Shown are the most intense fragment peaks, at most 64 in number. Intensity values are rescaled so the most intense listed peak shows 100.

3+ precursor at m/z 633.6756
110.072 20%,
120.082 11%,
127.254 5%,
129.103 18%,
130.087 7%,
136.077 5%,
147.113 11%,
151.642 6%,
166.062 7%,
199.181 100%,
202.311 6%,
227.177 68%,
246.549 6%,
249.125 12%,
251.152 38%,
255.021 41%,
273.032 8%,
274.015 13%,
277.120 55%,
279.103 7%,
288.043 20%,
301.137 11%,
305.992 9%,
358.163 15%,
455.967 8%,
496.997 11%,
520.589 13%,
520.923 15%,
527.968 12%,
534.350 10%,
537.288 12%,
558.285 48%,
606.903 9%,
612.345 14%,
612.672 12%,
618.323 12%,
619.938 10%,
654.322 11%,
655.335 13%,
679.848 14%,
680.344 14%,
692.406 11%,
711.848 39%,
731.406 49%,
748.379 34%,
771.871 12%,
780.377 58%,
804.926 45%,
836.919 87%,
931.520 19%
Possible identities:
- IILHNTM(+15.99)ESLLERGEK: 0.99
Molecular formula: C81H139N23O27S
Bonds covered: 8 of 15
From protein: Synaptobrevin homolog YKT6 (YKT6, O15498)
Location: 151-166
Species: Homo sapiens
Observed mass: 1898.005 Da
Residues the ladder does not order: N5-T6, M7-E8, S9-L10, E12-E15
Ion assignments: 110.07 Imm-H | 129.10 y1-H2O | 130.09 y1-NH3 | 147.11 y1 | 199.18 a2 | 227.18 b2 | 251.15 int(LH) | 520.59 y13+++ | 520.92 y13+++ isotope | 558.29 y14+++ | 618.32 y5 | 679.85 y12-CH4SO++ | 680.34 y12-CH4SO++ isotope | 692.41 b6 | 711.85 y12++ | 731.41 y6 | 748.38 y13-CH4SO++ | 771.87 y13-NH3++ | 780.38 y13++ | 804.93 y14-CH4SO++ | 836.92 y14++ | 931.52 y8

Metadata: The sample material stems from Homo sapiens. Cleavage enzyme: trypsin. For these spectra the fragmentation method was HCD.